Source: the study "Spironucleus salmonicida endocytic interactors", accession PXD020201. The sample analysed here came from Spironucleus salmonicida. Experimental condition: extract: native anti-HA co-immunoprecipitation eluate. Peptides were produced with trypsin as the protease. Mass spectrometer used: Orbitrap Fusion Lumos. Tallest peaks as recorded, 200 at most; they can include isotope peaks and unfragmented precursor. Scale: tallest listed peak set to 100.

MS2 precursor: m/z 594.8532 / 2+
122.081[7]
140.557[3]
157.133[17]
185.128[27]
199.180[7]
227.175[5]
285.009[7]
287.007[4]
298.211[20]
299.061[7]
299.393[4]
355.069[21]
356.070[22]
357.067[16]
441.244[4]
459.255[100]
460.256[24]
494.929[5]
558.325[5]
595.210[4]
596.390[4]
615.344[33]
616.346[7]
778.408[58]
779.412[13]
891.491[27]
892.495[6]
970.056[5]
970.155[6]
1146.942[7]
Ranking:
1. AILLYGVPGTGK 99%
PTMs: none; Molecular formula: C56H93N13O15; Calculated monoisotopic mass: 1187.6914 Da; Precursor error: +0.4 ppm; Share of listed intensity explained: 74%; Bond coverage: 6 of 11; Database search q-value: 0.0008; Protein: Topoisomerase II (SS50377_14299, V6LM12); Protein's organism: Spironucleus salmonicida; Order not shown by the fragments: A1-I2, P8-K12
Peak labels:
a2+: 157.133
b2+: 185.128
internal-IL-CO: 199.180
internal-IL: 227.175
b3+: 298.211
y5-H2O+: 441.244
y5+: 459.255
y5+ isotope: 460.256
y6+: 558.325
y7+: 615.344
y7+ isotope: 616.346
y8+: 778.408
y8+ isotope: 779.412
y9+: 891.491
y9+ isotope: 892.495